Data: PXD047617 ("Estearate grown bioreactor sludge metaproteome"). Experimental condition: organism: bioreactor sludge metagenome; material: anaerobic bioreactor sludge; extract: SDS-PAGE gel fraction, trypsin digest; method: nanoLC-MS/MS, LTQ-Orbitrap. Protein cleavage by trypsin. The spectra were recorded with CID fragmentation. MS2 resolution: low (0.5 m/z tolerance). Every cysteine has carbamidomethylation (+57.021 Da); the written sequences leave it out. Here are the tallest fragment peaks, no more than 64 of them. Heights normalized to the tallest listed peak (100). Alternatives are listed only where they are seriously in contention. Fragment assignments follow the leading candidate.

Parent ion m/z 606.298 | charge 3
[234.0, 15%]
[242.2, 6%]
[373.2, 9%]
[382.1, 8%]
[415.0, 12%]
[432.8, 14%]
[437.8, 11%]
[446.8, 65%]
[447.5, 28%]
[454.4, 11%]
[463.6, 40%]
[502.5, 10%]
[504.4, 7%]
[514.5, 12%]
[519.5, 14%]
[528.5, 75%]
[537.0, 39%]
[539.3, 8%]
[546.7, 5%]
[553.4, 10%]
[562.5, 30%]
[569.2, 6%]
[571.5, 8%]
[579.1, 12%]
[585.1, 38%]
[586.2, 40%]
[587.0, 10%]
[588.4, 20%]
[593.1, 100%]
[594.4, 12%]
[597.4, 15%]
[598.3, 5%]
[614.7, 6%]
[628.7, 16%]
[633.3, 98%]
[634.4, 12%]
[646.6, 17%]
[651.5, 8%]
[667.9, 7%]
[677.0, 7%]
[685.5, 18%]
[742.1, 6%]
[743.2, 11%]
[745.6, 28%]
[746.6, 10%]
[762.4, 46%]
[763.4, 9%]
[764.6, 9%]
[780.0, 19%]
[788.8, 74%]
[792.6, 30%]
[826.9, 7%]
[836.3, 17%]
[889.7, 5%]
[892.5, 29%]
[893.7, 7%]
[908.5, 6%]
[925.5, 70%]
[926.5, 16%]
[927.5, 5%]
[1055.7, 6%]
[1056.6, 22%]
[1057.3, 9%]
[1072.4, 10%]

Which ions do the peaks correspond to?
234.0: y2, 562.5: y5, 633.3: y6, 762.4: y7, 925.5: y8, 463.6: y8++, 1072.4: y9, 537.0: y9++, 586.2: y10++, 667.9: y11++, 788.8: y14++, 646.6: b6, 745.6: b7, 892.5: b8, 446.8: b8++, 1055.7: b9, 528.5: b9++, 593.1: b10++, 628.7: b11++, 685.5: b12++, 743.2: b13++, 792.6: b14++, 908.5: y8-NH3, 454.4: y8-H2O++, 437.8: b8-H2O++, 519.5: b9-H2O++, 826.9: b15-H2O++, 836.3: b15++ or y15-H2O++, 634.4: y6 isotope, 746.6: b7 isotope, 763.4: y7 isotope, 893.7: b8 isotope, 926.5: y8 isotope

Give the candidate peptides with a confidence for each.
KLPSGYVM[Oxidation]YEANDVSK (0.99)

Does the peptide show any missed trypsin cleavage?
After K1; 1 in total.